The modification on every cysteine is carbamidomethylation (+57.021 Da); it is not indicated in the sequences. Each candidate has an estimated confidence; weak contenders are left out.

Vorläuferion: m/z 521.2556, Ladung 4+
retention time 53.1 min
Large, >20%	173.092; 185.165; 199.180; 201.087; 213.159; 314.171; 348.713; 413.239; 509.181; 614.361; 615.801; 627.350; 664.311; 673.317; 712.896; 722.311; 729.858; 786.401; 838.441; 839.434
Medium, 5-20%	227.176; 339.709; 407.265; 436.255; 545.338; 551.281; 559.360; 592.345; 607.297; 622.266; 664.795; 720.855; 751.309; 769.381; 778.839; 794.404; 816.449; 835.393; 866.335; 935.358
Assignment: AELVLIDEDDEKS[+79.9663]LREK
How sure: 0.99
Mods: phosphorylation on S13
Protein match: Isoform 7 of PALM2-AKAP2 fusion protein (Pakap, O54931-7)
Location: 303-319
Taxon: Mus musculus
Annotated peaks: 545.338 [y4]; 664.795 [y10^2+]; 722.311 [y11^2+]; 778.839 [y12^2+]; 835.393 [y13^2+]; 201.087 [b2]; 314.171 [b3]; 413.239 [b4]; 614.361 [y5-H3PO4]; 436.255 [y7-H3PO4^2+]; 551.281 [y9-H3PO4^2+]; 615.801 [y10-H3PO4^2+]; 673.317 [y11-H3PO4^2+]; 729.858 [y12-H3PO4^2+]; 786.401 [y13-H3PO4^2+]; 173.092 [a2]; 185.165 [int(LV-CO)]; 199.180 [int(LI-CO)]; 213.159 [int(LV)]; 227.176 [int(LI)]

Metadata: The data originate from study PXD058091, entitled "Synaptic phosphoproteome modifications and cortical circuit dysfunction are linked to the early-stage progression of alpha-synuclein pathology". In terms of species, the sample is from Mus musculus. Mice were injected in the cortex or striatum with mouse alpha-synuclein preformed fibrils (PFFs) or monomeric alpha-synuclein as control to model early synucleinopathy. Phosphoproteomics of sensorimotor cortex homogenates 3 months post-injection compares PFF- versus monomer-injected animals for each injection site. The protease here was trypsin. Note that the data were acquired on Orbitrap Fusion Lumos with HCD fragmentation.